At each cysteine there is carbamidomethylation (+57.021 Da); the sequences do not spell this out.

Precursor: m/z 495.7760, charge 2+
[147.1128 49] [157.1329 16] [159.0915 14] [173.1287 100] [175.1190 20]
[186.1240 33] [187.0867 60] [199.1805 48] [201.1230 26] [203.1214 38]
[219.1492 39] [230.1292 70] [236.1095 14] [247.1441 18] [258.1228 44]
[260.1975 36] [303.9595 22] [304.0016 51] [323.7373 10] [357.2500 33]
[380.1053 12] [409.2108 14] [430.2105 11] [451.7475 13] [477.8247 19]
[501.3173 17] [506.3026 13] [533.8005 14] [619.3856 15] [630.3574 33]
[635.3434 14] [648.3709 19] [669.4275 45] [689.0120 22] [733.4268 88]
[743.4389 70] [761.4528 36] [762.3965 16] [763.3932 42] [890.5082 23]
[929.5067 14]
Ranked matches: {"AWNIM(ox)VLK": 0.99}
Molecular formula: C46H75N11O11S | Mass error: +0.6 ppm | Matched intensity: 30% | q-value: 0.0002 | Source protein: Glycogen phosphorylase, liver form (PYGL, Q0VCM4) | Protein's organism: Bos taurus | Order not shown by the fragments: A1-W2, M5-V6
Marked peaks: 733.4268 = y6; 230.1292 = a2; 147.1128 = y1; 669.4275 = y6-CH4SO; 258.1228 = b2; 260.1975 = y2; 619.3856 = y5; 159.0915 = imm W; 506.3026 = y4; 451.7475 = y7-NH3²⁺
Likely co-fragmented peptide: VFLENVIR/2 at m/z 495.29, with 175.1190 = y1; 247.1441 = b2; 501.3173 = y4; 630.3574 = y5; 743.4389 = y6; 890.5082 = y7

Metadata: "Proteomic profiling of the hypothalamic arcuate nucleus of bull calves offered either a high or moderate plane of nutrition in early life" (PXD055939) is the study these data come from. Material from Bos taurus was analysed. The study asks how a high versus moderate plane of nutrition from 2 to 12 weeks of age affects the proteome of the hypothalamic arcuate nucleus in dairy bull calves, in the context of earlier reproductive development. Arcuate nucleus tissue was collected at 12 weeks of age from calves in both diet groups and analysed by label-free proteomics, alongside miRNA and mRNA sequencing. The sample: material: hypothalamic arcuate nucleus. Proteins were subjected to digestion with trypsin. Which instrument and fragmentation? Q Exactive HF and HCD.